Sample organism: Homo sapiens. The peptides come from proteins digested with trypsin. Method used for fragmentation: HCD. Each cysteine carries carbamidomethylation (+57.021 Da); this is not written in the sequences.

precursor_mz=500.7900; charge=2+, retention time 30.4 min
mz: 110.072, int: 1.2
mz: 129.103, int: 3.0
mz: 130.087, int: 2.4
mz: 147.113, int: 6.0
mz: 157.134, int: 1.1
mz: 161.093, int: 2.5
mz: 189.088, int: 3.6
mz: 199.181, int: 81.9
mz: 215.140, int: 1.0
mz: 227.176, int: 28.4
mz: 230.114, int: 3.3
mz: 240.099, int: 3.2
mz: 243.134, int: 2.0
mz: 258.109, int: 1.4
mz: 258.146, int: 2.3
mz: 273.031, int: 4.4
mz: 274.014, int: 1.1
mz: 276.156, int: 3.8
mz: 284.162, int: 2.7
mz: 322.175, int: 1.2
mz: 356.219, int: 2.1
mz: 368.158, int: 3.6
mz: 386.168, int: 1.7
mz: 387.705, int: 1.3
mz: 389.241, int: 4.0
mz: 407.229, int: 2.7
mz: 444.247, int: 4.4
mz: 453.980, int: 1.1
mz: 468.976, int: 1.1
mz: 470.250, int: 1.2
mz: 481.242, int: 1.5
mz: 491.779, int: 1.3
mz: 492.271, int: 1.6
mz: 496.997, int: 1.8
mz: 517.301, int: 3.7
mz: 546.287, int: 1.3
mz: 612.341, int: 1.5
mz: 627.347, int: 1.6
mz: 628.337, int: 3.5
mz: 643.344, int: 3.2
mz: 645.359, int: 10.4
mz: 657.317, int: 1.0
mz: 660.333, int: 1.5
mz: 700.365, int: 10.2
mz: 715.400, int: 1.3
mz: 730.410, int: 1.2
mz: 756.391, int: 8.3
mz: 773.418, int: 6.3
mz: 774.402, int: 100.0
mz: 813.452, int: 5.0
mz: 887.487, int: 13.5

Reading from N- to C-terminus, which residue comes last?
It is lysine (K).

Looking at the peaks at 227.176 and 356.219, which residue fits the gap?
Delta = 129.043; match: glutamine (Q) with deamidation (residue mass 129.043).

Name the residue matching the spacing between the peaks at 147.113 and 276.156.
A residue mass of 129.043, that of glutamate (E), matches the observed gap of 129.043.

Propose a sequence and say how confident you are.
LIQ[Deamidated]QQLEK (prob. 0.99)

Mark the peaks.
| m/z | ion |
|---|---|
| 129.103 | y1-H2O+ |
| 130.087 | y1-NH3+ |
| 147.113 | y1+ |
| 199.181 | a2+ |
| 215.140 | internal-IQ[Deamidated]-CO |
| 227.176 | b2+ |
| 230.114 | internal-Q[Deamidated]Q-CO |
| 243.134 | internal-IQ[Deamidated] |
| 258.109 | internal-Q[Deamidated]Q |
| 258.146 | y2-H2O+ |
| 276.156 | y2+ |
| 356.219 | b3+ |
| 386.168 | internal-Q[Deamidated]QQ |
| 387.705 | y6++ |
| 389.241 | y3+ |
| 444.247 | y7++ |
| 491.779 | parent-H2O++ |
| 492.271 | parent-NH3++ |
| 517.301 | y4+ |
| 612.341 | b5+ |
| 627.347 | y5-H2O+ |
| 628.337 | y5-NH3+ |
| 645.359 | y5+ |
| 756.391 | y6-H2O+ |
| 774.402 | y6+ |
| 887.487 | y7+ |